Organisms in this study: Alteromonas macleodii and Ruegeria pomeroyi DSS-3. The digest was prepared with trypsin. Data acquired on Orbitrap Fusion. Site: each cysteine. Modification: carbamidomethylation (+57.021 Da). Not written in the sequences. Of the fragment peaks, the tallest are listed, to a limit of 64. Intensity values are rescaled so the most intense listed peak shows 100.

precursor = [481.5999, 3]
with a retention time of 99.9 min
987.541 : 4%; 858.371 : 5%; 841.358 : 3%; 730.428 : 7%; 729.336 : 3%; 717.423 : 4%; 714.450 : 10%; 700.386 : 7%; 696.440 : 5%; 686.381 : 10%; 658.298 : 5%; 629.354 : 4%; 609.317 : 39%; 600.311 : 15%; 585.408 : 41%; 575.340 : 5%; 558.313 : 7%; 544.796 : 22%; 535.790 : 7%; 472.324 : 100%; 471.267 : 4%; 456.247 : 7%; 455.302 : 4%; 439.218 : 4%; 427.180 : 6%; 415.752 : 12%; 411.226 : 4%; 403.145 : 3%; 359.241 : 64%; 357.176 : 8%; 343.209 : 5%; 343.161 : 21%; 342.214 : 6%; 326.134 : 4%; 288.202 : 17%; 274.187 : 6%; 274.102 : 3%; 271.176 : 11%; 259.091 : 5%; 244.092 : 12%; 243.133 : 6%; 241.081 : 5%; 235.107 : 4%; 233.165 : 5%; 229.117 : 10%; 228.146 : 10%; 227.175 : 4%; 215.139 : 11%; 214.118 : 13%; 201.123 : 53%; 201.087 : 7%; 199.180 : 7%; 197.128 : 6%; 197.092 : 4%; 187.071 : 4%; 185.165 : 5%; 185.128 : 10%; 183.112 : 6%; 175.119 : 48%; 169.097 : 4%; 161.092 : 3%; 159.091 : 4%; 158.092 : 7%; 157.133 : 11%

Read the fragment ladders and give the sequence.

The neutral mass calculated from the precursor m/z 481.5999 and charge 3+ is 1441.778 Da.

y series, C-terminal residue first, counted from water plus a proton (19.018):
y1 175.119: +156.101 = R
y2 288.202: +113.083 = L/I
y3 359.241: +71.039 = A
y4 472.324: +113.083 = L/I
y5 585.408: +113.084 = L/I
y6 714.450: +129.042 = E
y ion 987.541: +273.091 = an unresolved gap
Going from the last y ion to the whole peptide (MH+): 455.24 = an unresolved gap

Start at 1.007 (a proton) and follow the b series from the N-terminus:
b2 214.118: +213.111 = perhaps G + R, or N + V (order unknown)
b3 343.161: +129.043 = E
b4 456.247: +113.086 = L/I
b6 658.298: +202.051 = perhaps D + S (order unknown)
b7 729.336: +71.038 = A

Result: <213.111>EL<202.051>AELLALR, incomplete where a mass is shown. Leu and Ile weigh the same, so both are written L.

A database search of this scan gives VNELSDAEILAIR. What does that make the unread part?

213.111 = VN (calculated 213.111)
202.051 = SD (calculated 202.059)
Total: 1441.778 Da calculated, 1441.778 Da from the precursor.

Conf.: very high
Interpreted peaks: 472.32 -> y4; 359.24 -> y3; 201.12 -> LS internal; 175.12 -> y1; 585.41 -> y5; 343.16 -> b3; 288.20 -> y2; 214.12 -> b2; 244.09 -> NE internal; 157.13 -> LA-CO internal; 271.18 -> y2-NH3; 215.14 -> EL-CO internal; 714.45 -> y6; 185.13 -> LA internal; 357.18 -> NEL internal; 199.18 -> IL-CO internal; 158.09 -> y1-NH3; 201.09 -> AE internal; 456.25 -> b4; 183.11 -> LS-H2O internal; 342.21 -> y3-NH3; 243.13 -> EL internal; 658.30 -> b6; 696.44 -> y6-H2O; 227.18 -> IL internal; 326.13 -> b3-NH3; 439.22 -> b4-NH3; 455.30 -> y4-NH3; 987.54 -> y9; 197.09 -> b2-NH3; 187.07 -> DA internal; 841.36 -> b8-NH3; 274.10 -> SDA internal; 403.15 -> SDAE internal; 729.34 -> b7